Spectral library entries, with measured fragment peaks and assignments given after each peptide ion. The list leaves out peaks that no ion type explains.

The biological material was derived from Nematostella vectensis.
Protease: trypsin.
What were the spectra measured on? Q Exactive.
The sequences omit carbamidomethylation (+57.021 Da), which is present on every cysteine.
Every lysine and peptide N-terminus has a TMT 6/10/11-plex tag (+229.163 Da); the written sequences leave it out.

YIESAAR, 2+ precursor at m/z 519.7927
102.055 <3> = Imm-E
112.087 <15> = Imm-R-NH3
136.075 <29> = Imm-Y
158.092 <34> = y1-NH3
175.118 <100> = y1
229.129 <14> = y2-NH3
230.169 <59> = tag ion
246.155 <4> = y2
365.237 <9> = a1
393.232 <19> = b1
404.224 <24> = y4
478.321 <4> = a2
506.316 <15> = b2
510.791 <5> = parent-H2O^2
533.266 <7> = y5
607.362 <3> = a3
635.358 <24> = b3
646.349 <15> = y6
694.395 <3> = a4
704.378 <10> = b4-H2O
722.390 <30> = b4
765.431 <7> = a5
775.417 <9> = b5-H2O
793.426 <25> = b5
Conf.: 0.99

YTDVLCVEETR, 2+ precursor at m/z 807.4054
102.055 <19> = Imm-E
112.087 <10> = Imm-R-NH3
133.043 <13> = Imm-C(cam)
136.075 <35> = Imm-Y
158.092 <16> = y1-NH3
175.118 <59> = y1
230.169 <100> = tag ion
259.139 <8> = y2-NH3
276.165 <56> = y2
365.237 <13> = a1
393.232 <20> = b1
405.207 <12> = y3
609.307 <40> = b3
708.373 <14> = b4
798.895 <9> = parent-NH3^2
821.453 <15> = b5
906.433 <5> = y7
981.479 <11> = b6
1005.495 <10> = y8
1221.575 <6> = y10
Conf.: 0.99

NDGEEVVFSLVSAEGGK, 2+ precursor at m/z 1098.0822
120.080 <9> = Imm-F
230.169 <100> = tag ion
316.217 <6> = a1
344.212 <18> = b1
376.274 <27> = y1
433.296 <16> = y2
459.238 <72> = b2
490.316 <46> = y3
516.262 <8> = b3
617.306 <9> = a4
619.358 <17> = y4
645.302 <19> = b4
690.395 <17> = y5
746.347 <10> = a5
774.343 <49> = b5
777.427 <38> = y6
845.417 <10> = a6
873.410 <50> = b6
876.494 <18> = y7
944.481 <5> = a7
972.480 <34> = b7
989.580 <9> = y8
1076.610 <15> = y9
1119.548 <14> = b8
1188.568 <7> = b9-H2O
1206.571 <9> = b9
1223.680 <17> = y10
1301.651 <6> = b10-H2O
1319.664 <6> = b10
1322.747 <14> = y11
1418.731 <9> = b11
1421.814 <4> = y12
1550.859 <4> = y13
1736.918 <4> = y15
Conf.: 0.99